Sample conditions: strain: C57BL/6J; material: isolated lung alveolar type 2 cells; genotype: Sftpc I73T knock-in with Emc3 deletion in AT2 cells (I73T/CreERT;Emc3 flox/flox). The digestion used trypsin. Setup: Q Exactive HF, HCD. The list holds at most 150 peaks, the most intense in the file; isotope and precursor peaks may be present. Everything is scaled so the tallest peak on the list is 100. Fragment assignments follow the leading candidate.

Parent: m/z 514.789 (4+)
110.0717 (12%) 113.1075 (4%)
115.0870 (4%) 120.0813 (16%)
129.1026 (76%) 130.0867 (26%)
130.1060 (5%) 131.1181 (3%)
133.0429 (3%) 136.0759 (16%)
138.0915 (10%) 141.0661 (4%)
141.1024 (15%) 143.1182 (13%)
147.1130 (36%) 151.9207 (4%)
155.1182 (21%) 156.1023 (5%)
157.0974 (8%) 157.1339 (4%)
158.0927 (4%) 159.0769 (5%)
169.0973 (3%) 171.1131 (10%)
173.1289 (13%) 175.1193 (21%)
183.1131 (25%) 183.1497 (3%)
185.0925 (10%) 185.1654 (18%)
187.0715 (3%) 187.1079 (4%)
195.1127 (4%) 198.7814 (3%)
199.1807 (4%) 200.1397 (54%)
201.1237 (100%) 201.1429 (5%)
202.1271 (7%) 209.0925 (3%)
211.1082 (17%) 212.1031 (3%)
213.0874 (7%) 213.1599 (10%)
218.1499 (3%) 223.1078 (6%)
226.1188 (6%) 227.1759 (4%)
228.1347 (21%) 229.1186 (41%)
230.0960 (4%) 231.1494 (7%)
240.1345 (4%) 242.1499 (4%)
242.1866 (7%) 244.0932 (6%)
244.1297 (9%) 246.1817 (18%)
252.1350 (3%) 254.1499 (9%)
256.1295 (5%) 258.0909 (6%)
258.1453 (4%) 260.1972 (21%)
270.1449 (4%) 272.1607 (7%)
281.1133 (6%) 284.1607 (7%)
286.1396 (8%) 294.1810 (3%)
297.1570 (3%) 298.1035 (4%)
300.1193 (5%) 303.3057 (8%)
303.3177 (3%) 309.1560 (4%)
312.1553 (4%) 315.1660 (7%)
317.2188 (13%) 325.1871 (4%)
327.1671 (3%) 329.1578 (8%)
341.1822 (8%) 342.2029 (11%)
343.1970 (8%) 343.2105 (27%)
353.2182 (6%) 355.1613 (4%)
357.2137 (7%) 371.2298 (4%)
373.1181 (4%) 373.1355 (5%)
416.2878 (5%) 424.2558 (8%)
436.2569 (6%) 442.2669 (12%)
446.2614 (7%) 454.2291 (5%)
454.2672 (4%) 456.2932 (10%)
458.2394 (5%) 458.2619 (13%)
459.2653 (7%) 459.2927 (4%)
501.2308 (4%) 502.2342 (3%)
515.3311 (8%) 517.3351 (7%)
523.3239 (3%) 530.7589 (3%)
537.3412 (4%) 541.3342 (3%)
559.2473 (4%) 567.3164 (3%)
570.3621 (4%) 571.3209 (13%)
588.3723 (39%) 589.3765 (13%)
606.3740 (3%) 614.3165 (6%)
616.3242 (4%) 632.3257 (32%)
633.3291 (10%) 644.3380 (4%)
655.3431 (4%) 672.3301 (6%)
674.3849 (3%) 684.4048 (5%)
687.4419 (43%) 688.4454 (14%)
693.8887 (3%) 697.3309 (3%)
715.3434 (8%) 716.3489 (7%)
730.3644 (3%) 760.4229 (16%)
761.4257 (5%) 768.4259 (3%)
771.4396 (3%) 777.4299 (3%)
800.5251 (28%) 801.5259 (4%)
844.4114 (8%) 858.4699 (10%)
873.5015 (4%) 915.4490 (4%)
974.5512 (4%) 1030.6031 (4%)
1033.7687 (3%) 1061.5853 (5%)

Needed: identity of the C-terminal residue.
Lysine, written K.

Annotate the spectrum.
mz,ion
129.1026,y1-18
130.0867,y1-17
130.1060,y1-18+i
147.1130,y1
200.1397,a2
201.1429,a2+i
211.1082,b2-17
228.1347,b2
242.1866,y2-18
244.0932,GEG internal
260.1972,y2
297.1570,b3-18
300.1193,SPD internal
315.1660,b3
341.1822,PDK internal
357.2137,DKI internal
371.2298,y3-18
373.1355,GEGE internal
446.2614,y4
454.2672,PDKI internal
614.3165,y6-18
632.3257,y6
633.3291,y6+i
655.3431,b6
760.4229,y7
761.4257,y7+i
768.4259,b7
873.5015,y8
974.5512,y9
1061.5853,y10

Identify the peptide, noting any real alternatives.
NLSPDKINLSTLKGEGELK, 0.99

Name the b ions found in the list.
b2, b3, b6 and b7.

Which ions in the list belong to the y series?
y1, y2, y4, y6, y7, y8, y9 and y10.

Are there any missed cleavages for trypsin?
Yes, 2; the enzyme did not cut after K6 and K13.

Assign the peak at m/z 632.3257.
You are looking at y6 at m/z 632.3257, which corresponds to the last 6 residues (GEGELK), charge 1+.